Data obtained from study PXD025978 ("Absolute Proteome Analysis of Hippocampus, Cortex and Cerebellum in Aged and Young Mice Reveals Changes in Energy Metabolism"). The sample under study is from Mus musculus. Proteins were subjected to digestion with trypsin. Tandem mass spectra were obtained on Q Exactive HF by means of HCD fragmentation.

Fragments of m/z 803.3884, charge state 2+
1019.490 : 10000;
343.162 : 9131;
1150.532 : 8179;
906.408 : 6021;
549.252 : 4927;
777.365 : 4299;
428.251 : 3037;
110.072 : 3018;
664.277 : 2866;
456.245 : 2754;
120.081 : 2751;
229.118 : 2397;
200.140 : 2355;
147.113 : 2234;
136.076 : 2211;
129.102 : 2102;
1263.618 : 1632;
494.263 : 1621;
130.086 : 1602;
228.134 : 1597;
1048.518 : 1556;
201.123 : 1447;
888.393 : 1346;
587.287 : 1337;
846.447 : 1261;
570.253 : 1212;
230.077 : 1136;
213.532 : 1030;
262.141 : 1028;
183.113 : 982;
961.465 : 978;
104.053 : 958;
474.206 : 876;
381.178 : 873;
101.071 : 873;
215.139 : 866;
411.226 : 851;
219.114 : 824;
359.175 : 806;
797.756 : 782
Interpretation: LDNLMLELDGTEN(deam)K (99%)
Mods: deamidation on N13
Elemental formula: C67H112N16O27S
Calculated monoisotopic mass: 1604.7604 Da
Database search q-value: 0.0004
Protein match: Gamma-enolase (Eno2, P17183)
Precursor neutral mass: 1604.762 Da
Order not shown by the fragments: L1-D2, G10-E12
Explained peaks: 104.053 is imm. M, 129.102 is y1-H2O, 130.086 is y1-NH3, 147.113 is y1, 200.140 is NL-CO internal, 201.123 is a2, 228.134 is NL internal, 229.118 is b2, 230.077 is DN internal, 262.141 is y2, 343.162 is b3, 359.175 is NLM internal, 428.251 is a4, 456.245 is b4, 549.252 is y5, 570.253 is b5-NH3, 587.287 is b5, 664.277 is y6, 777.365 is y7, 888.393 is y8-H2O, 906.408 is y8, 1019.490 is y9, 1150.532 is y10, 1263.618 is y11